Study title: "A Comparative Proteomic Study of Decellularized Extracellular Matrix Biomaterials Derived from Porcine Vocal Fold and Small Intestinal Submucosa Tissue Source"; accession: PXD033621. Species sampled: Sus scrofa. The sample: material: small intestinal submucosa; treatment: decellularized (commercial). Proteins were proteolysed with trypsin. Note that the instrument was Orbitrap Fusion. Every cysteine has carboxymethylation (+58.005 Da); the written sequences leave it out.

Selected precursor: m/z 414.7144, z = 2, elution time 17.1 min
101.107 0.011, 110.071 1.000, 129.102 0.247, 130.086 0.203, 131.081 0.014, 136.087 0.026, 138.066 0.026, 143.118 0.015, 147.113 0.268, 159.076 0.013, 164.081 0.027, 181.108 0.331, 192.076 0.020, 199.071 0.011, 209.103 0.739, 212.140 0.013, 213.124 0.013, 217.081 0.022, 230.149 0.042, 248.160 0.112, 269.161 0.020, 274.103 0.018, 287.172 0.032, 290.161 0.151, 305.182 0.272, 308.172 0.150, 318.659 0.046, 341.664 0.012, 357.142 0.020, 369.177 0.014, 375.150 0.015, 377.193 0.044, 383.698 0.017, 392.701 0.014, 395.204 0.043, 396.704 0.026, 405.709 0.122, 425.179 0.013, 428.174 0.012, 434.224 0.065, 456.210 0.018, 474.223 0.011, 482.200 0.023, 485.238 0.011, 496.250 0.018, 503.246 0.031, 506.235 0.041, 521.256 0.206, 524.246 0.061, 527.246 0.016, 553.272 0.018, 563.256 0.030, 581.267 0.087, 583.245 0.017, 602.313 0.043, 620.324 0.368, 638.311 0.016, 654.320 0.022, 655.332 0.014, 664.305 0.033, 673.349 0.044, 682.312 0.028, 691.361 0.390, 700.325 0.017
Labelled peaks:
y1 +K: 147.113
y2 +T: 248.160
y3 +G: 305.182
y4 +E: 434.224
y5 +S: 521.256
y6 +V: 620.324
y7 +A: 691.361
b2 +HA: 209.103
b3 +V: 308.172
b4 +S: 395.204
b5 +E: 524.246
b6 +G: 581.267
b7 +T: 682.312
b7^2: 341.664
y1-H2O: 129.102
y1-NH3: 130.086
y2-H2O: 230.149
y3-H2O: 287.172
y5-H2O: 503.246
y6-H2O: 602.313
y7-H2O: 673.349
b3-H2O: 290.161
b4-H2O: 377.193
b5-H2O: 506.235
b6-H2O: 563.256
b7-H2O: 664.305
a2: 181.108
a5: 496.250
a6: 553.272
a7: 654.320
precursor-H2O^2: 405.709
internal-GT-CO: 131.081
internal-GT: 159.076
internal-SE-H2O: 199.071
internal-SE: 217.081
internal-SEG: 274.103
internal-SEGT: 375.150
K immonium: 101.107
H immonium: 110.071
Sequences that fit:
#1 HAVSEGTK 0.99
Formula: C34H57N11O13
Calculated monoisotopic mass: 827.4137 Da
Mass error: +0.6 ppm
Bond coverage: 7 of 7
Precursor neutral mass: 827.414 Da
Residues whose order the peaks leave open: none